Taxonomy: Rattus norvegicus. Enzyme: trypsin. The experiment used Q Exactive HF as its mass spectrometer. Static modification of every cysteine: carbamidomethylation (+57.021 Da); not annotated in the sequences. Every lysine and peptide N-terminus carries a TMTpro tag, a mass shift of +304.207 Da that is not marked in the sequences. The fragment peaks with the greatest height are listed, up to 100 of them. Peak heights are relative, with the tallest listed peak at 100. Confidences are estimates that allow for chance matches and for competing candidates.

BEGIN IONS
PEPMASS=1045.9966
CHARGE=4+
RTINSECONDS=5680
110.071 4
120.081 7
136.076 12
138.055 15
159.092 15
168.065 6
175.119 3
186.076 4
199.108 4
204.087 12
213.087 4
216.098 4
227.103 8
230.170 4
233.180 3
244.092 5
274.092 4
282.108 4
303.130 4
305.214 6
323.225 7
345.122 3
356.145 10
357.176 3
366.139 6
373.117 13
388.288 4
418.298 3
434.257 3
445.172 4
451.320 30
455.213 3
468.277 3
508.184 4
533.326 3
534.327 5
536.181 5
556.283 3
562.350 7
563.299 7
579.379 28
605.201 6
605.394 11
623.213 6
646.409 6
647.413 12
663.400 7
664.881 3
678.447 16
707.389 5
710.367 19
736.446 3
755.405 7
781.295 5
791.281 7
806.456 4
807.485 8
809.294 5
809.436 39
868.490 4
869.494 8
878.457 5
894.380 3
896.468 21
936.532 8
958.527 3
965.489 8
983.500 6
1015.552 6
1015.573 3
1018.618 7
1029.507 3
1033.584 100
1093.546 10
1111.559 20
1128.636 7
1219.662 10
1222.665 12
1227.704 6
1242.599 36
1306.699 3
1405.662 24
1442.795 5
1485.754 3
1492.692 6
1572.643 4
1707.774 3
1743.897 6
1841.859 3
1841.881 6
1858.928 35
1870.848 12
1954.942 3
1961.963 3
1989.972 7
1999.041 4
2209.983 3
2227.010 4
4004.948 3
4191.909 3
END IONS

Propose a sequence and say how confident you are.
EEFVSSQMYSTNYDQILPDCYSWPEEVQK - very strong

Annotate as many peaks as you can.
1033.584 -> y6, 809.436 -> b4, 1242.599 -> b8, 451.320 -> y1, 579.379 -> y2, 1405.662 -> b9, 896.468 -> b5, 1111.559 -> b7, 710.367 -> b3, 678.447 -> y3, 159.092 -> immonium W, 373.117 -> internal PDC, 136.076 -> immonium Y, 1870.848 -> b13, 356.145 -> internal PEE, 1219.662 -> y7, 1093.546 -> b7-H2O, 965.489 -> b6-H2O, 227.103 -> internal PE, 807.485 -> y4, 936.532 -> y5, 562.350 -> y2-NH3, 120.081 -> immonium F, 563.299 -> b2, 623.213 -> internal PDCYS, 305.214 -> cleaved tag, 983.500 -> b6, 1492.692 -> b10, 878.457 -> b5-H2O, 536.181 -> internal PDCY, 809.294 -> internal PDCYSW, 244.092 -> internal DQ, 2227.010 -> b16, 213.087 -> internal PD, 199.108 -> internal PE-CO, 303.130 -> internal SSQ, 216.098 -> internal SQ, 1306.699 -> y8, 455.213 -> internal PEEV, 1841.859 -> y12, 434.257 -> b1, 1015.573 -> y6-H2O, 1707.774 -> b12, 2209.983 -> b16-NH3, 1954.942 -> y13, 357.176 -> internal DQI

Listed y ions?
y1, y2, y3, y4, y5, y6, y7, y8, y12 and y13.

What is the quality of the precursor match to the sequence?
Referenced to the computed m/z of 1045.9967, the error is -0.1 ppm.

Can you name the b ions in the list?
b1, b2, b3, b4, b5, b6, b7, b8, b9, b10, b12, b13 and b16.

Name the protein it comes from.
NADP-dependent malic enzyme (Me1, P13697), residues 537 to 565.